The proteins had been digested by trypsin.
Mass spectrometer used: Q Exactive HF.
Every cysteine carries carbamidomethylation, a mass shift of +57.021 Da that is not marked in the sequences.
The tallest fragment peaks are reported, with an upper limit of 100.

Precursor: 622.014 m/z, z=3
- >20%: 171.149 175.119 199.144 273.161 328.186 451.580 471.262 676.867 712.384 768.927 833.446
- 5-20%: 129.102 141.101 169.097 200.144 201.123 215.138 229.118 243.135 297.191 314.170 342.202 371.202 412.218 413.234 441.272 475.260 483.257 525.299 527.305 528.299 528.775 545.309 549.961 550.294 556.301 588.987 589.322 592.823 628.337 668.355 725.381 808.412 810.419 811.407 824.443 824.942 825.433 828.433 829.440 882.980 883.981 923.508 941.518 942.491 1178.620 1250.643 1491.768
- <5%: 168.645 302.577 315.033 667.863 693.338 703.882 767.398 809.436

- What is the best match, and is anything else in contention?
  VVEIAPAKDLPADVRDR
Estimated probability: 0.99

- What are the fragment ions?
  - internal AP-CO, 141.10
- internal AP, 169.10
- a2+, 171.15
- y1+, 175.12
- b2+, 199.14
- internal VE-CO, 201.12
- internal EI-CO, 215.14
- internal VE, 229.12
- internal EI, 243.14
- y4++, 273.16
- internal PAK, 297.19
- internal EIA, 314.17
- b3+, 328.19
- internal VEI, 342.20
- internal DVR, 371.20
- internal PAKD, 412.22
- b4+, 441.27
- y8++, 471.26
- internal PAKDL, 525.30
- y4-H2O+, 527.31
- y9++, 528.78
- y4+, 545.31
- y16+++, 588.99
- y16+++ M+1, 589.32
- y10++, 592.82
- y11++, 628.34
- y12-H2O++, 667.86
- y12-NH3++, 668.36
- y12++, 676.87
- y13++, 712.38
- y14++, 768.93
- y7-H2O+, 810.42
- y7-NH3+, 811.41
- y15-H2O++, 824.44
- y15-NH3++, 824.94
- y7+, 828.43
- y15++, 833.45
- y16++, 882.98
- b9+, 923.51
- y8+, 941.52